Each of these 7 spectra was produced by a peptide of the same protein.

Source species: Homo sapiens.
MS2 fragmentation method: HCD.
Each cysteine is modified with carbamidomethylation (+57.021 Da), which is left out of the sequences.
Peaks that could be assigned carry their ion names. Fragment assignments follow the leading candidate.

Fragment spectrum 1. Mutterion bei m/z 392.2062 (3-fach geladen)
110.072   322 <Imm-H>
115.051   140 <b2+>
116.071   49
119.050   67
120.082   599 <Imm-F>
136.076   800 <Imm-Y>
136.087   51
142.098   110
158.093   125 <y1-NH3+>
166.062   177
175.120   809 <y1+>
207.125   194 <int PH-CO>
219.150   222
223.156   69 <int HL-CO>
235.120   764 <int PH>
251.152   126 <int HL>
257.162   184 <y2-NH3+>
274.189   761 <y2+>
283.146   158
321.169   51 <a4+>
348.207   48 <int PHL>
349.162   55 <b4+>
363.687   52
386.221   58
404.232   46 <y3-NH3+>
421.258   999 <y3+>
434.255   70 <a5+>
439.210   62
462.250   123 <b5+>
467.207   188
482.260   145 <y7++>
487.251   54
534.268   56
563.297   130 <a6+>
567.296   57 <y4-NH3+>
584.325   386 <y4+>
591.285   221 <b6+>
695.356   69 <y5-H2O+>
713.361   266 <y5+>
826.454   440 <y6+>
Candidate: GGPHLEYFVR - 99%

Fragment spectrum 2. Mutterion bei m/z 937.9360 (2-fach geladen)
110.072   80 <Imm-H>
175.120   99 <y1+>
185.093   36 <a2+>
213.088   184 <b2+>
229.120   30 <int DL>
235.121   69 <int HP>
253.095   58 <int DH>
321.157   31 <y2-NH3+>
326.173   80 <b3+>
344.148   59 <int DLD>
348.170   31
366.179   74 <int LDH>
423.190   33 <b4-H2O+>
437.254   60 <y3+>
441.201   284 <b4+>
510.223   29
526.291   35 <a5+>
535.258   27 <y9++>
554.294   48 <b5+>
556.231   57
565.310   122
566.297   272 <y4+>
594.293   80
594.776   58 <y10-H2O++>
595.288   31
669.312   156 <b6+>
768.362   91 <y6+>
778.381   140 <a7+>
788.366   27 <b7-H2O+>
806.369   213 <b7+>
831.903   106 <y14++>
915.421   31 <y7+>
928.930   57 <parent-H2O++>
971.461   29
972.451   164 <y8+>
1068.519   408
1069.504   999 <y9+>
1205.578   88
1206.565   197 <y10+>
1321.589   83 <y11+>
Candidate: PDLDLDHPGFSDQ(+0.98)VYR - 99%

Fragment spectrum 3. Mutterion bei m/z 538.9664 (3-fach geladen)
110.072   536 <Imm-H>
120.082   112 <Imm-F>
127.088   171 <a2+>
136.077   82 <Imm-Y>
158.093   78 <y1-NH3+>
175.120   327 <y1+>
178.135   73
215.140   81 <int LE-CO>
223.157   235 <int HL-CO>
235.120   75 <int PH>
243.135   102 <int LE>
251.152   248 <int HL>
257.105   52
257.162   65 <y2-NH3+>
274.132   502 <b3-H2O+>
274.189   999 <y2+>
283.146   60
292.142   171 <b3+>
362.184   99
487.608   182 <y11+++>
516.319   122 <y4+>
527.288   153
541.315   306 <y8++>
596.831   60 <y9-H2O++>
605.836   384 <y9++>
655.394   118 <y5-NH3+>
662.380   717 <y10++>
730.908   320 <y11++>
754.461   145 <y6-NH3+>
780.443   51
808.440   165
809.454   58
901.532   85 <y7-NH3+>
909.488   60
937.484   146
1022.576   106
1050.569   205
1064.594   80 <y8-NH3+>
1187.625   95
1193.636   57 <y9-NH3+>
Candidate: GPHLEYFVRLEVR - 99%

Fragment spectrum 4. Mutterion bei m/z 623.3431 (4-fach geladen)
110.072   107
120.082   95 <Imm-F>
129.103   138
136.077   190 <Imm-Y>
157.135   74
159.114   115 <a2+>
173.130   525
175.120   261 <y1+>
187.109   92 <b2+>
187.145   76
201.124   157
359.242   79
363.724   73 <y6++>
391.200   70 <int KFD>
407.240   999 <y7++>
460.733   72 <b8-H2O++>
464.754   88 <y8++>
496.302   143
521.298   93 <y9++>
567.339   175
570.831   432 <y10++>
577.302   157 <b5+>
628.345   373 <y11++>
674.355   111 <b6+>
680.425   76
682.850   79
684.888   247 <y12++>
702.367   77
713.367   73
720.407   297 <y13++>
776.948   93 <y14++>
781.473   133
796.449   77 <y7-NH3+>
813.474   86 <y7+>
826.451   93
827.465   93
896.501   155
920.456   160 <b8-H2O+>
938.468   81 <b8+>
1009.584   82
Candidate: SVKFDPYTLAIDVLDSPQAVRR - 99%

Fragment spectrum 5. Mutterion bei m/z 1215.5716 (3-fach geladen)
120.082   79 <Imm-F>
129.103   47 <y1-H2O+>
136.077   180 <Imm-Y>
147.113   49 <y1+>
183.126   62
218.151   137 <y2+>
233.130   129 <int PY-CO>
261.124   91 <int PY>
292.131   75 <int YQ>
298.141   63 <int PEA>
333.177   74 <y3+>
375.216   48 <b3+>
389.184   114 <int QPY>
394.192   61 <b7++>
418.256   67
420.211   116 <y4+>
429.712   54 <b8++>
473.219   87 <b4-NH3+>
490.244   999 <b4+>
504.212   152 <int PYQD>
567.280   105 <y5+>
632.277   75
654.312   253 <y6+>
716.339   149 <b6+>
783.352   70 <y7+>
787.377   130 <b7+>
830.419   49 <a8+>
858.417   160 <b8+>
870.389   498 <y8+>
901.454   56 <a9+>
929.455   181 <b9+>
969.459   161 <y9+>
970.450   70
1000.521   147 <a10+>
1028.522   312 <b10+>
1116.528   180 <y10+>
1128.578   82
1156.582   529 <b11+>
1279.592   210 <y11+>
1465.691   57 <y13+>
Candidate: RAFDPEAAAVQPYQDQTYQSVYFVSESFSDAK - 99%

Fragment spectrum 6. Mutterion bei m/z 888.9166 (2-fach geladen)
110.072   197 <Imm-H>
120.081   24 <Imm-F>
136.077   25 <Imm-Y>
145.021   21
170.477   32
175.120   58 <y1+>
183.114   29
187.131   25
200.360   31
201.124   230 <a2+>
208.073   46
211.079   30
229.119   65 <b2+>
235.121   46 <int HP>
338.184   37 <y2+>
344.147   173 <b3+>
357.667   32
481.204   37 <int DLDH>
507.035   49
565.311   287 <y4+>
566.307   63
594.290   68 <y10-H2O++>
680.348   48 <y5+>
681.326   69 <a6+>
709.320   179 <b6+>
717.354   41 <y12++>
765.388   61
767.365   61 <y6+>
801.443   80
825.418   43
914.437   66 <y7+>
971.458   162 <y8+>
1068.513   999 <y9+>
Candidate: DLDLDHPGFSDQVYR - 99%

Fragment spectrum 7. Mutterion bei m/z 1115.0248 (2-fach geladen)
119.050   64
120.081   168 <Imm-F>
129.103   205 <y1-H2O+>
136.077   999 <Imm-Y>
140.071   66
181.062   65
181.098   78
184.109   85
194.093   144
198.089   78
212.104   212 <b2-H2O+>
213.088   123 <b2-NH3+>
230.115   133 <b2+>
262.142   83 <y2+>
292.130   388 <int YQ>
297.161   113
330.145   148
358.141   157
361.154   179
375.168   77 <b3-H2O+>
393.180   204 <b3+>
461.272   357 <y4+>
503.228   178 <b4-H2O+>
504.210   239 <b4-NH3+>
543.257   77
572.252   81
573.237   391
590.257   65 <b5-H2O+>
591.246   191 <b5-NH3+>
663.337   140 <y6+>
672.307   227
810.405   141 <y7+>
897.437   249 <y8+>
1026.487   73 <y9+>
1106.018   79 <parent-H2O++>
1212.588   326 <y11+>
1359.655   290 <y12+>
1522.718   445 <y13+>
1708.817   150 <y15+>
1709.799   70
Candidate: QTYQSVYFVSESFSDAKDK - 99%

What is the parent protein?
Tyrosine 3-monooxygenase (TH, P07101).

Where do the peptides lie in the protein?
GGPHLEYFVR (155-164), GPHLEYFVRLEVR (156-168), PDLDLDHPGFSDQVYR (216-231), DLDLDHPGFSDQVYR (217-231), RAFDPEAAAVQPYQDQTYQSVYFVSESFSDAK (441-472), QTYQSVYFVSESFSDAKDK (456-474), SVKFDPYTLAIDVLDSPQAVRR (487-508).

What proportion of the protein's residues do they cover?
The protein has 528 residues and they cover 86 of them (16%).